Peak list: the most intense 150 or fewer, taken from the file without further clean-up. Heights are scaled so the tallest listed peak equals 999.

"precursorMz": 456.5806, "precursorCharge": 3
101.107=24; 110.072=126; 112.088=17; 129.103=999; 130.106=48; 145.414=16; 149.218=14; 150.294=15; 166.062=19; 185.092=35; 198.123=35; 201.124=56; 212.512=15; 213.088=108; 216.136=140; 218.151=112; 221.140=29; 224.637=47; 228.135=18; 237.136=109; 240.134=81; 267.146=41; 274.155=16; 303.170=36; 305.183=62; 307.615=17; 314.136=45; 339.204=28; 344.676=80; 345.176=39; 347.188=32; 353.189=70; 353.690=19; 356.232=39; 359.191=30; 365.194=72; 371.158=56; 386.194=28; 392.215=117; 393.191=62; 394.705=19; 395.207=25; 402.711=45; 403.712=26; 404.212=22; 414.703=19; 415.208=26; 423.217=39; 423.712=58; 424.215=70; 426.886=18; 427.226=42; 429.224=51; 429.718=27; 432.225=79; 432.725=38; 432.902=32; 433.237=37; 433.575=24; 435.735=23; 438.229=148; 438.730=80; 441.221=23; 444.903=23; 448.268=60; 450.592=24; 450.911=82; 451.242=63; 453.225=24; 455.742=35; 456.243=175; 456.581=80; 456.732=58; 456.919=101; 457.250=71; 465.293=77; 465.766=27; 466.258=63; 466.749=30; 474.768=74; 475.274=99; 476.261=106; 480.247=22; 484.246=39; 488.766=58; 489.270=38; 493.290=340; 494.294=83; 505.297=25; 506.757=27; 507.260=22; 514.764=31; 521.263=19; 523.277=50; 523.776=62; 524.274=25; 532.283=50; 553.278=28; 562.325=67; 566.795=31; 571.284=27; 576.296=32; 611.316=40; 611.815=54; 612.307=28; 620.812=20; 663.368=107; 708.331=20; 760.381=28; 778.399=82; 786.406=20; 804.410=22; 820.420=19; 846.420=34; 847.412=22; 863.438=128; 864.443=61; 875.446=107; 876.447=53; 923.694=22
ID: KQVHPDTGISSKA
Estimated confidence: 99%
Order not fixed by the main ion series: K1-V3, K12-A13
Peak annotations:
101.107	a1
110.072	imm. H
185.092	internal PD-CO
198.123	internal SK-H2O
201.124	y2-NH3
213.088	internal PD
216.136	internal SK
218.151	y2
228.135	internal QV
237.136	internal VH
240.134	b2-NH3
303.170	internal SSK
305.183	y3
314.136	internal PDT
339.204	b3-NH3
344.676	b6-NH3++
345.176	internal GISS
353.189	b6++
353.690	b6++ M+1
356.232	b3
359.191	internal TGIS
365.194	internal QVH
371.158	internal PDTG
392.215	y4
394.705	b7-H2O++
423.217	b8-H2O++
423.712	b8-NH3++
429.224	y9-H2O++
429.718	y9-NH3++
432.225	b8++
432.725	b8++ M+1
438.229	y9++
438.730	y9++ M+1
450.911	p-NH3+++
451.242	p-NH3+++ M+1
456.581	p+++
456.919	p+++ M+1
457.250	p+++ M+2
465.293	a4
475.274	b4-H2O
476.261	b4-NH3
480.247	b9-NH3++
488.766	b9++
489.270	b9++ M+1
493.290	b4
494.294	b4 M+1
505.297	y5
506.757	y10++
507.260	y10++ M+1
523.277	b10-H2O++
523.776	b10-NH3++
524.274	b10-NH3++ M+1
532.283	b10++
562.325	y6
566.795	b11-H2O++
611.316	y12-H2O++
611.815	y12-NH3++
663.368	y7
760.381	y8-H2O
778.399	y8
846.420	b8-NH3
863.438	b8
864.443	b8 M+1
875.446	y9
876.447	y9 M+1

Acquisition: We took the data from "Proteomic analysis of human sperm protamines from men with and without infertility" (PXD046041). Material from Homo sapiens was analysed. Sample details: material: sperm; extract: acid-extracted protamines, gel bands of protamine 1 and 2. The proteins were cleaved with chymotrypsin. The instrument used was Orbitrap Fusion Lumos.